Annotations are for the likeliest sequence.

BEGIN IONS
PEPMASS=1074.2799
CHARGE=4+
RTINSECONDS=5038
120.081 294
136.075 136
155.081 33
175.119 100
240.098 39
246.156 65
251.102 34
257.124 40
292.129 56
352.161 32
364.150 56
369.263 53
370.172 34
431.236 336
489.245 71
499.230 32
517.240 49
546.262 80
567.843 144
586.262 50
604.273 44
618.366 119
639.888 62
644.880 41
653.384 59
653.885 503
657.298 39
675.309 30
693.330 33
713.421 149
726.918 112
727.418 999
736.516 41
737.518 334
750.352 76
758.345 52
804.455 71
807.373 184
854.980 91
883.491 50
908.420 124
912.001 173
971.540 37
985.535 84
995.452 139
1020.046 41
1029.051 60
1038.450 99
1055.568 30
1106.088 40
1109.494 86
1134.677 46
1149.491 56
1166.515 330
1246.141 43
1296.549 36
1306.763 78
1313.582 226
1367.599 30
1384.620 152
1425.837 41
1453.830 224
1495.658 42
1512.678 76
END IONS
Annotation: 175.119 is y1 +R, 246.156 is y2 +A, 431.236 is y4 +GQ, 546.262 is y5 +D, 693.330 is y6 +F, 750.352 is y7 +G, 807.373 is y8 +G, 908.420 is y9 +T, 995.452 is y10 +S, 1109.494 is y11 +N, 1166.515 is y12 +G, 1313.582 is y13 +F, 657.298 is y13++, 1384.620 is y14 +A, 1512.678 is y15 +Q, 737.518 is b1 +(tmtpro)-K(tmtpro), 369.263 is b1++, 1134.677 is b6, 567.843 is b6++, 618.366 is b7++ +T, 1306.763 is b8 +A, 653.885 is b8++, 1453.830 is b9 +F, 727.418 is b9++, 804.455 is b11++ +PG, 854.980 is b12++ +T, 883.491 is b13++ +G, 912.001 is b14++ +G, 985.535 is b15++ +F, 1029.051 is b16++ +S, 1246.141 is b20++, 1149.491 is y12-NH3, 1296.549 is y13-NH3, 1367.599 is y14-NH3, 1495.658 is y15-NH3, 644.880 is b8-H2O++, 1020.046 is b16-H2O++, 1055.568 is b17-H2O++, 1106.088 is b18-H2O++, 1425.837 is a9, 155.081 is internal PG, 257.124 is internal QQ, 292.129 is internal YQ, 364.150 is internal TFD, 370.172 is internal PGTGG, 517.240 is internal PGTGGF, 120.081 is imm(F), 136.075 is imm(Y)
Best candidate: (tmtpro)-K(tmtpro)PGAGDTAFPGTGGFSATFDYQQAFGNSTGGFDGQAR
Est. probability: 90%
Formula: C178[13C]14H279N47[15N]4O61; Calculated mass: 4293.0649 Da; Matched intensity: 87%; Backbone bonds with an ion: 26 of 36; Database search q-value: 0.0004; From protein: RNA-binding protein 14 (RBM14, Q96PK6); Location: 167-203; Taxon: Homo sapiens; Order not fixed by the main ion series: P2-D6, P10-G11, A17-D20, Y21-Q22, G34-Q35

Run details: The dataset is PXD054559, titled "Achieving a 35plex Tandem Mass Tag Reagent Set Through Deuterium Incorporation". Sample from Homo sapiens. Sample conditions: material: cells. Protease used: trypsin. The spectra were recorded with HCD fragmentation.